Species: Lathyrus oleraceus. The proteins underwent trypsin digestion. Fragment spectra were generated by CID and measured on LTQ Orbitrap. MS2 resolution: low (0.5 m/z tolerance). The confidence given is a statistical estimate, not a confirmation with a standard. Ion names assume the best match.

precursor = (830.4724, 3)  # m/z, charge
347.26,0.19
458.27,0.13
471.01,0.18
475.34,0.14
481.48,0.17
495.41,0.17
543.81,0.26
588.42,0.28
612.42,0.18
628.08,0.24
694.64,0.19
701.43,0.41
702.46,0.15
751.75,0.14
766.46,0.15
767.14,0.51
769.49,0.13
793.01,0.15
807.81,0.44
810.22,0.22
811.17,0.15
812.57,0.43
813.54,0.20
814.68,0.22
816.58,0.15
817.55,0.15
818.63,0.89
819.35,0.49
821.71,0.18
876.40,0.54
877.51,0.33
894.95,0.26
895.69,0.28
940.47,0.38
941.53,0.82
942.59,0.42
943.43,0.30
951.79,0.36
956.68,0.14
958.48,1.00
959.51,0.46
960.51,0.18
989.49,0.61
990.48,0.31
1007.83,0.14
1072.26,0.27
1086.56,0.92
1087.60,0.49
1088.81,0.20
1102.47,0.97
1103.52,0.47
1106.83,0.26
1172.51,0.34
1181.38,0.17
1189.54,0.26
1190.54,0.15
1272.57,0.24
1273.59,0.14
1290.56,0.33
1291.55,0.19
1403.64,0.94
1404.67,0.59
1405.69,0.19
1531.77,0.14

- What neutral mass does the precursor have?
  That works out to 2488.395 Da: (m/z − 1.00728) × 3.

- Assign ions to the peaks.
  347.26 = y3 +SLK, 475.34 = y4 +Q, 588.42 = y5 +L, 701.43 = y6 +L, 958.48 = y8 +QE, 1086.56 = y9 +K, 543.81 = y9^2, 694.64 = y12^2 +STI, 807.81 = y14^2 +IL, 793.01 = y20^3, 876.40 = b7, 989.49 = b8 +I, 495.41 = b8^2, 1102.47 = b9 +L, 1189.54 = b10 +S, 1290.56 = b11 +T, 1403.64 = b12 +I, 1531.77 = b13 +K, 766.46 = b13^2, 894.95 = b15^2 +QE, 951.79 = b16^2 +L, 1072.26 = b18^2 +LQ, 1172.51 = b20^2 +SL, 940.47 = y8-H2O, 1272.57 = b11-H2O, 458.27 = y4-NH3 or b4-H2O, 1007.83 = y17^2 or b17^2, 877.51 = b7+i, 959.51 = y8+i, 990.48 = b8+i, 1087.60 = y9+i, 1103.52 = b9+i, 1190.54 = b10+i, 1273.59 = b11-H2O+i, 1291.55 = b11+i, 1404.67 = b12+i

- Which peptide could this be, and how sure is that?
  IAQYERDILSTIKQELLQSLK
Chance of being right: 0.99

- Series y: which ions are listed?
  y3, y4, y5, y6, y8, y9, y12, y14 and y20.

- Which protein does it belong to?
  ATP synthase subunit alpha, mitochondrial (ATPA, P05493, Pisum sativum), residues 464 to 484 (other genes whose proteins hold it: 1).

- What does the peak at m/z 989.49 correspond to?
  That's b8 at m/z 989.49, in other words the first 8 residues (IAQYERDI), charge 1+.